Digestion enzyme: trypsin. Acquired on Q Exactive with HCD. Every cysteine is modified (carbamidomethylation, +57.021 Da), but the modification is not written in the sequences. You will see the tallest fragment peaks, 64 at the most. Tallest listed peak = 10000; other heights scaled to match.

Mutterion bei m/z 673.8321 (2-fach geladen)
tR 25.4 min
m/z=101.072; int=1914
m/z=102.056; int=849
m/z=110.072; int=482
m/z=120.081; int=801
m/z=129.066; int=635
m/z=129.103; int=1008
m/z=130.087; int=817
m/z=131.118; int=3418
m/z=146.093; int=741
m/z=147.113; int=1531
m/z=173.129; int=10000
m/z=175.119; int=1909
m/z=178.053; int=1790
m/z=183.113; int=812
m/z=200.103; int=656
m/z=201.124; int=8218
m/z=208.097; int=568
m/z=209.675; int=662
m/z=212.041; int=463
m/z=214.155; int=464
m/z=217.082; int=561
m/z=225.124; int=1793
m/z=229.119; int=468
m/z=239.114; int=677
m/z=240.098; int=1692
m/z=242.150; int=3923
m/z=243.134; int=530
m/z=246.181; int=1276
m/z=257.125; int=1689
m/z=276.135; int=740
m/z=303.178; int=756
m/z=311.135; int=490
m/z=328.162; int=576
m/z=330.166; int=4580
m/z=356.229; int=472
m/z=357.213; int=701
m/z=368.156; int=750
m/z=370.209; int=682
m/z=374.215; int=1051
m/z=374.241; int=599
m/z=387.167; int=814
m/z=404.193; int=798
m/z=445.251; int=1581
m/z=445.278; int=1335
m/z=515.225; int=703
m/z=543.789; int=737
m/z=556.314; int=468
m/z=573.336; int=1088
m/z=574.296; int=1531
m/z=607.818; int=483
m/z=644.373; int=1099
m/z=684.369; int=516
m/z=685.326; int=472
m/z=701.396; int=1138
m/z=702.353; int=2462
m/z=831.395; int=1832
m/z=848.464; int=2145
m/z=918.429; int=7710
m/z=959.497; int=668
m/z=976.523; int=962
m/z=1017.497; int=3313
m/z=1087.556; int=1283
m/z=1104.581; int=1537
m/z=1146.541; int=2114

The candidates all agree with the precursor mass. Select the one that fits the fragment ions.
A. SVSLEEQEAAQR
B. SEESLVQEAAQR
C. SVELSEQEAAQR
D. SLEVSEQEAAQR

Best fit: D
Matches among the b and y ions: 7 for A, 7 for B, 8 for C and 12 for D.

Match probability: 99%
Interpreted peaks: {"175.119": "y1", "303.178": "y2", "374.215": "y3", "445.251": "y4", "574.296": "y5", "702.353": "y6", "831.395": "y7", "918.429": "y8", "1017.497": "y9", "1146.541": "y10", "201.124": "b2", "330.166": "b3", "685.326": "y6-NH3", "183.113": "b2-H2O", "173.129": "a2", "200.103": "int. AQ", "217.082": "int. SE", "225.124": "int. LE-H2O", "229.119": "int. EV", "243.134": "int. LE", "101.072": "immonium Q", "102.056": "immonium E"}